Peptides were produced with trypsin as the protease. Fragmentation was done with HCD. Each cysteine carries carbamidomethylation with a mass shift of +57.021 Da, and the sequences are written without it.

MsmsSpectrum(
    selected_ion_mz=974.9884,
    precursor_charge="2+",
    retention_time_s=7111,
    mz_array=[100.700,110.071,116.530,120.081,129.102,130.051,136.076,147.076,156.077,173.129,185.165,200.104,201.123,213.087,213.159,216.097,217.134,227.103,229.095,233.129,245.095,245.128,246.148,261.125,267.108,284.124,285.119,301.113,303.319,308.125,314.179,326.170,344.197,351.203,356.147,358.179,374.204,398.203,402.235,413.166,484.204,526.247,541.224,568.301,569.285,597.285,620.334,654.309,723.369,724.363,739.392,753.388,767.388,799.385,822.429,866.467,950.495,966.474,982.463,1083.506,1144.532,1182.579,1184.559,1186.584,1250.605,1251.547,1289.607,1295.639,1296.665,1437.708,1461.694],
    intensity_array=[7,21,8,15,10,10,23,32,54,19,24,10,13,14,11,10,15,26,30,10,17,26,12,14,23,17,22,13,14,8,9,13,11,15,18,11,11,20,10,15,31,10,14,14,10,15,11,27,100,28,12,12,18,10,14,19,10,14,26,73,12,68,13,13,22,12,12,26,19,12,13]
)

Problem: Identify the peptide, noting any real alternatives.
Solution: LGPEEQIVTCVPDILEH [99%]

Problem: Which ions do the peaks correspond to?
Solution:
110.071	immonium H
156.077	y1
267.108	y2-18
284.124	GPE internal
285.119	y2
326.170	PDI internal
356.147	PEE internal
398.203	y3
413.166	GPEE internal
484.204	PEEQ internal
526.247	b5
568.301	PDILE internal
597.285	PEEQI internal
654.309	b6
723.369	y6
739.392	a7
767.388	b7
822.429	y7
866.467	b8
950.495	b9-17
966.474	precursor-17^2
982.463	y8
1083.506	y9
1182.579	y10

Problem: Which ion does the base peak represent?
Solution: m/z 723.369, ion y6, the last 6 residues (PDILEH), charge 1+.

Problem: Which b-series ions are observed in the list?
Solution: b5, b6, b7 and b8.

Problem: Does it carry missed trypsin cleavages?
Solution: There are none.